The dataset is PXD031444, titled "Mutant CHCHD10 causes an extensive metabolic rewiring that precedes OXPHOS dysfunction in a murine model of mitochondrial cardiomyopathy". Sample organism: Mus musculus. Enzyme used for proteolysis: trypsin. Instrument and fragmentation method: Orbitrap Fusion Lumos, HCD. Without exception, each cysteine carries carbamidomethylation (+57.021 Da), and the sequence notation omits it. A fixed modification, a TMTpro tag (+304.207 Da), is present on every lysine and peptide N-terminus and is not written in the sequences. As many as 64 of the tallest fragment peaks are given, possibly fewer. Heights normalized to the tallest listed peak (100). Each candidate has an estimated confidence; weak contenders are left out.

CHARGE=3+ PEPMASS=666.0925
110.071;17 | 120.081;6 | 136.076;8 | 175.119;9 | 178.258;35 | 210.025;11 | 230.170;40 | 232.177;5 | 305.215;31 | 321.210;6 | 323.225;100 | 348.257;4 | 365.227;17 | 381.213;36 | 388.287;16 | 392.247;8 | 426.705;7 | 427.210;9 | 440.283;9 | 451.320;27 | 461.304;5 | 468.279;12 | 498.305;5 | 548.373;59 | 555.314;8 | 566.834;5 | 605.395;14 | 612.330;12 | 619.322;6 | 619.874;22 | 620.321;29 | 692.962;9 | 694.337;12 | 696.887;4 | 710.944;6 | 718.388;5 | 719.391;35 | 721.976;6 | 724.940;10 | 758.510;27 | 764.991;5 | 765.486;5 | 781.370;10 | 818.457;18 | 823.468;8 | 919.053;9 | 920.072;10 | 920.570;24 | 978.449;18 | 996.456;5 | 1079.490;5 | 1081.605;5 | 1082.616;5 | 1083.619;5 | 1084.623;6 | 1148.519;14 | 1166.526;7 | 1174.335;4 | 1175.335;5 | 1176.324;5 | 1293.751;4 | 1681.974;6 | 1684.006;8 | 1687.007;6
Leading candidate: YSGPPKPLPK, 90%
Mods: only the fixed ones | Formula: C76[13C]21H157N15[15N]6O22 | Monoisotopic mass: 1995.2339 Da | Precursor error: +10.9 ppm | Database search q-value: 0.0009 | Observed mass: 1995.256 Da | Residues the ladder does not order: P4-K6, P7-L8
Assigned peaks:
mz,ion
548.373,y2
305.215,tag ion
451.320,y1
758.510,y4
619.874,b6++
612.330,b3
468.279,b1
724.940,b8++
440.283,a1
692.962,y7++
555.314,b2
136.076,imm Y
765.486,y9++ isotope
764.991,y9++